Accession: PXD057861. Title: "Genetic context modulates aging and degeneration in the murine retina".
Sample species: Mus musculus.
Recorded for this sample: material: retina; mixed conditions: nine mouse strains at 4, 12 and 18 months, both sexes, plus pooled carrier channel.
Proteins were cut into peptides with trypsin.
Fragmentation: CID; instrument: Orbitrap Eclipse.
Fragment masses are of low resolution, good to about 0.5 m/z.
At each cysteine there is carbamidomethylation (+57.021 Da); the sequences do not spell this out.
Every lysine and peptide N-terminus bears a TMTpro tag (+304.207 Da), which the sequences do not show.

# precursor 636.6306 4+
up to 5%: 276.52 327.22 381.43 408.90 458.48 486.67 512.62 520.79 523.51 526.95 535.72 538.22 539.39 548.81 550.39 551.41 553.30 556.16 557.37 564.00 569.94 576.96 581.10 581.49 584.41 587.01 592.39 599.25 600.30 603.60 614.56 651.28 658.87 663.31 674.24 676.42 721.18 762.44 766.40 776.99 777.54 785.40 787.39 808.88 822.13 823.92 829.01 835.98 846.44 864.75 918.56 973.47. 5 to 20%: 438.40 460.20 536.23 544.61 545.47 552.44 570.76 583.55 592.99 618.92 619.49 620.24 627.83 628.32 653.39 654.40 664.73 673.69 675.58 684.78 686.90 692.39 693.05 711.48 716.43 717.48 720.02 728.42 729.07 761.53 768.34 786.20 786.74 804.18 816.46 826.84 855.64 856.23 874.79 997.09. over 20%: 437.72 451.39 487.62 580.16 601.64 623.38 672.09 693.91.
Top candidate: TLELLVNAIAINSAYTTK (confidence 0.99)
Modified residues: only the fixed ones
Calculated monoisotopic mass: 2542.4867 Da
Bond coverage: 9 of 17
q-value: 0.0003
Observed mass: 2542.493 Da
Peak assignments: 451.39 y1, 487.62 b6^2 or y6^2, 552.44 y2, 553.30 y2 M+1, 580.16 b8^2, 601.64 y8^2, 653.39 y3, 654.40 y3 M+1, 672.09 b10^2, 728.42 b11^2, 761.53 b4, 762.44 b4 M+1, 786.20 y12^2, 816.46 y4, 855.64 b14-H2O^2